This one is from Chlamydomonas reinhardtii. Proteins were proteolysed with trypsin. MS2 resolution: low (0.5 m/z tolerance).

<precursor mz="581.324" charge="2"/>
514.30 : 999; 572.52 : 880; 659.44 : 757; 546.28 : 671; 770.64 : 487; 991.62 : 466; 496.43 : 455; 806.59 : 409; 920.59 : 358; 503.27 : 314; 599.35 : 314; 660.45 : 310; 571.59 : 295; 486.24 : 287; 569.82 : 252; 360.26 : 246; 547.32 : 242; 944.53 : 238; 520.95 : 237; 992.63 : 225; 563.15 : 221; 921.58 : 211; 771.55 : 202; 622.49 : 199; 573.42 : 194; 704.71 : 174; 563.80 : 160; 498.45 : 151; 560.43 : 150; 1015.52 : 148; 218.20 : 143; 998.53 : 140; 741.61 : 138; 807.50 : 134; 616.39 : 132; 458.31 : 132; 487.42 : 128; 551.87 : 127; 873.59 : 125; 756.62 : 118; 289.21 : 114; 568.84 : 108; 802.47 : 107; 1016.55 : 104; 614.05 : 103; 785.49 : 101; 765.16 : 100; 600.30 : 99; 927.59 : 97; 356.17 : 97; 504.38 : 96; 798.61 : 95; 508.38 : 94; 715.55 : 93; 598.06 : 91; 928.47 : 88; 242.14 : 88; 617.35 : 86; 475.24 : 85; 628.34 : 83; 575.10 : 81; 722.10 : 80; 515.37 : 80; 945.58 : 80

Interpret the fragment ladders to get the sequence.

The precursor ion (m/z 581.324, charge 2+) has a neutral mass of 1160.633 Da.

For the y series, read from the C-terminus and start from water plus a proton (19.018):
y2 218.20: +199.18 = a mass that would fit A + K/Q
y3 289.21: +71.01 = A
y4 360.26: +71.05 = A
y5 546.28: +186.02 = W
y6 659.44: +113.16 = L/I
y7 806.59: +147.15 = F
y8 920.59: +114.00 = N
y9 991.62: +71.03 = A
Mass difference, last y ion to MH+: 170.02 = a mass that would fit A + V, or G + L/I

Take a proton (1.007) as the start and read the b series from the N-terminus:
b ion 242.14: +241.13 = a mass that would fit K/Q + L/I
b ion 356.17: +114.03 = N
b ion 503.27: +147.10 = F
b ion 616.39: +113.12 = L/I
b ion 802.47: +186.08 = W
b ion 873.59: +71.12 = A
b ion 944.53: +70.94 = A
b ion 1015.52: +70.99 = A
From the last b ion up to MH+ less water: 128.11 = K/Q

These steps get as far as <170.02>ANFLWAAA(K/Q), leaving the gaps open. Any L could be I.

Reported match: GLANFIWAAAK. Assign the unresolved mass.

170.02 = GL (calculated 170.106)
The peptide's calculated mass is 1160.634 Da.

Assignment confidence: 0.99
Identified fragments: 218.20 y2; 289.21 y3; 360.26 y4; 546.28 y5; 659.44 y6; 806.59 y7; 920.59 y8; 991.62 y9; 496.43 y9^2; 242.14 b3; 356.17 b4; 503.27 b5; 616.39 b6; 802.47 b7; 873.59 b8; 944.53 b9; 1015.52 b10; 486.24 b5-17; 599.35 b6-17; 998.53 b10-17; 572.52 parent-18^2; 487.42 b5-17 isotope; 504.38 b5 isotope; 547.32 y5 isotope; 600.30 b6-17 isotope; 660.45 y6 isotope; 807.50 y7 isotope; 921.58 y8 isotope; 945.58 b9 isotope; 992.63 y9 isotope; 1016.55 b10 isotope